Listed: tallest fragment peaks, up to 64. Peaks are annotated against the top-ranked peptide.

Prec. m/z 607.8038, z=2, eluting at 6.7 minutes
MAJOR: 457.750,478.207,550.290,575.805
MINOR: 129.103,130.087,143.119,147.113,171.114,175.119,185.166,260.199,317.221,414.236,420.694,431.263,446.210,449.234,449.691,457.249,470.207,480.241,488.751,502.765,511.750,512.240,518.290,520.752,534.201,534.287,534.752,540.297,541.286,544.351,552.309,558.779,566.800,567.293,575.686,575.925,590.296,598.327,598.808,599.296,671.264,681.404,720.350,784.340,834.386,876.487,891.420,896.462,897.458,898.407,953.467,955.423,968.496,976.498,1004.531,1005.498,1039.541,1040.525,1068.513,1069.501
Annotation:
147.11	y1 +K
260.20	y2 +I
317.22	y3 +G
431.26	y4 +N
544.35	y5 +L
681.40	y6 +H
550.29	y9++ +M[Oxidation]RD
534.20	b4
671.26	b5 +H
784.34	b6 +L
449.69	b7++ +N
955.42	b8 +G
478.21	b8++
1068.51	b9 +I
534.75	b9++
129.10	y1-H2O
130.09	y1-NH3
414.24	y4-NH3
518.29	y9-CH4SO++
541.29	y9-H2O++
720.35	b6-CH4SO
834.39	b7-CH4SO
575.81	precursor-CH4SO++
598.81	precursor-H2O++
599.30	precursor-NH3++
Peptide: DM[Oxidation]RDHLNGIK (99%)
Mods: oxidation on M2; Matched intensity: 58%; Bonds covered: 7 of 9; Measured neutral mass: 1213.593 Da; Order taken from the database: M2-D4

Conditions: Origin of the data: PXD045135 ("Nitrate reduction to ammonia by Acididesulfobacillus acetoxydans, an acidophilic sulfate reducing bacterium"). Biological source: Acididesulfobacillus acetoxydans. Conditions of this sample: strain: DSM 29876; material: cells; medium: anoxic basal medium with glycerol and yeast extract; time: mid-exponential phase; treatment: sulfate as electron acceptor (20 mM sulfate). The peptides come from proteins digested with trypsin. Precursors were fragmented using HCD; instrument: Orbitrap Exploris 480.